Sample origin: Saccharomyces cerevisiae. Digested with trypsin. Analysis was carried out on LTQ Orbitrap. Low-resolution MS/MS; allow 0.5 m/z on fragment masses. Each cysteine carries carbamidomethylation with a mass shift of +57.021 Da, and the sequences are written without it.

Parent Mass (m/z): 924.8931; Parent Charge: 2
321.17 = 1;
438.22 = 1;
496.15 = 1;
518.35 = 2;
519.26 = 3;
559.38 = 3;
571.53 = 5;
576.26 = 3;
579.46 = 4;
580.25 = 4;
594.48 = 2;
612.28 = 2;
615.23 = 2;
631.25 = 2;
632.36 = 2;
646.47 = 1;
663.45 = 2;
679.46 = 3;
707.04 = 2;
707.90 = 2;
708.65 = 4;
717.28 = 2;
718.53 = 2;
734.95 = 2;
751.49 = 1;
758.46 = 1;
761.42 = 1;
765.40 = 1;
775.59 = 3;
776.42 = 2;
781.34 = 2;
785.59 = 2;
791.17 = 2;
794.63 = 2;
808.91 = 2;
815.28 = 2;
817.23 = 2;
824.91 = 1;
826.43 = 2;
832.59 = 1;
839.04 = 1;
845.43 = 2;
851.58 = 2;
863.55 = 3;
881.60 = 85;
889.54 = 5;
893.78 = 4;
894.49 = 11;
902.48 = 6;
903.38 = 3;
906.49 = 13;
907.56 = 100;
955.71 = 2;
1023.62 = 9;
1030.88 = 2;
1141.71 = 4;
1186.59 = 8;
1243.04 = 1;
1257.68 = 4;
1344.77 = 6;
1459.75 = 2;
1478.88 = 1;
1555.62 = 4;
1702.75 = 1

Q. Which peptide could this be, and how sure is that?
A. FNQDSAYEWNGQDFK - 99%

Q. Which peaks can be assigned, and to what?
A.
mz,ion
519.26,y4-H2O
576.26,y5-H2O
594.48,y5
663.45,b6
708.65,y6
794.63,y13²⁺
826.43,b7
894.49,y7
955.71,b8
1023.62,y8
1141.71,b9
1186.59,y9
1257.68,y10
1344.77,y11
1459.75,y12
1555.62,b13

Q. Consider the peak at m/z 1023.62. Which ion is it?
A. m/z 1023.62: y8, the last 8 residues (EWNGQDFK), charge 1+.

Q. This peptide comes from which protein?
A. ISWI chromatin-remodeling complex ATPase ISW1 (ISW1, P38144), residues 737 to 751.

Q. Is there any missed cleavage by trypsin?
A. There are none.

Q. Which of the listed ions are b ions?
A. b6, b7, b8, b9 and b13.